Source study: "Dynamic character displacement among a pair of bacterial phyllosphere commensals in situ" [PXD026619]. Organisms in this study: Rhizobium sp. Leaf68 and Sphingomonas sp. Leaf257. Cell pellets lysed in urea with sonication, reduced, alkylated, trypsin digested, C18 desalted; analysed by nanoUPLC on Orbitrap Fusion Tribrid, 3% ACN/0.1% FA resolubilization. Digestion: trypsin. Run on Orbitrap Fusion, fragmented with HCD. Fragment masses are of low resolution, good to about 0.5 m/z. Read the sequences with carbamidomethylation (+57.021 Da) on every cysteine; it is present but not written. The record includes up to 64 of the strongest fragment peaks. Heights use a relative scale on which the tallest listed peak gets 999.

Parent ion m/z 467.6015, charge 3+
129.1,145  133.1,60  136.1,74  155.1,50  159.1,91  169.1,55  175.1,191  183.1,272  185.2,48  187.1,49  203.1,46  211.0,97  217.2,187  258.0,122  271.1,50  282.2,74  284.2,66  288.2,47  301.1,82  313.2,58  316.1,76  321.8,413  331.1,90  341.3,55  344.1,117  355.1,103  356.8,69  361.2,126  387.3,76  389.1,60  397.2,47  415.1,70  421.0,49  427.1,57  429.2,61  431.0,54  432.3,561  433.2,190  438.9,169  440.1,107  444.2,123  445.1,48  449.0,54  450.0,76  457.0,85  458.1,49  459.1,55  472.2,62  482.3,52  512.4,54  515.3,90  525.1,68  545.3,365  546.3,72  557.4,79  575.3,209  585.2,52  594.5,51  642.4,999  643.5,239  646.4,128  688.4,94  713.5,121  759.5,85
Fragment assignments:
ion	m/z
y1+ +R	175.1
y2+ +W	361.2
y3+ +A	432.3
y4+ +I	545.3
y5+ +P	642.4
y5++	321.8
y6+ +A	713.5
b3++ +MKI	187.1
b4+ +A	444.2
b5+ +M	575.3
b5++	288.2
b6+ +L	688.4
b7+ +A	759.5
b3-H2O+	355.1
immonium W	159.1
y3+ M+1	433.2
b4+ M+1	445.1
y4+ M+1	546.3
y5+ M+1	643.5
Candidates:
1. MKIAMLAPIAWR (probable, 95%)
Modified residues: none
Explained intensity: 53%
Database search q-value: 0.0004
Measured neutral mass: 1399.783 Da